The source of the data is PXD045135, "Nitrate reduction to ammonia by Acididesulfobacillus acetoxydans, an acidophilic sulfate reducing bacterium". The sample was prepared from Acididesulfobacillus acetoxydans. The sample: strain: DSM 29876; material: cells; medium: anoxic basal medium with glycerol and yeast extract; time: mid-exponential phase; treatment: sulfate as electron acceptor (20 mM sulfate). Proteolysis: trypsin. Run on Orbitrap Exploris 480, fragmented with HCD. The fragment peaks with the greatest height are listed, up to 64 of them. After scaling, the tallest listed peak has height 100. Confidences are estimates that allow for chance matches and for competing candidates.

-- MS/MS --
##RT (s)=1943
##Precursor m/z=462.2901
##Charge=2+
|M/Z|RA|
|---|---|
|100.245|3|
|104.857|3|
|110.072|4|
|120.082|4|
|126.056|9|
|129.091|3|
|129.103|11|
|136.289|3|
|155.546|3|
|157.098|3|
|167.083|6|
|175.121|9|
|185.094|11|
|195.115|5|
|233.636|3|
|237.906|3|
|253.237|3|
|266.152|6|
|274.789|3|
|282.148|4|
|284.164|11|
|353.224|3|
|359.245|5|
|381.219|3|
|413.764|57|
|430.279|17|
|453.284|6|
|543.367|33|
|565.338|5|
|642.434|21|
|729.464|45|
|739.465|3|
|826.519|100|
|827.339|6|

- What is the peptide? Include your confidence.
  PPSVLAIAR
Conf.: 0.99
Other contenders: none

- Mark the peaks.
  826.519 = y8, 413.764 = y8 2+, 729.464 = y7, 543.367 = y5, 642.434 = y6, 430.279 = y4, 185.094 = int. PS, 284.164 = int. PSV, 175.121 = y1, 266.152 = int. PSV-H2O, 453.284 = parent-H2O 2+, 167.083 = int. PS-H2O, 565.338 = b6, 359.245 = y3, 195.115 = b2, 282.148 = b3, 157.098 = int. PS-CO, 353.224 = a4, 381.219 = b4

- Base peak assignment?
  The peak at m/z 826.519 belongs to y8, i.e. the last 8 residues (PSVLAIAR), charge 1+.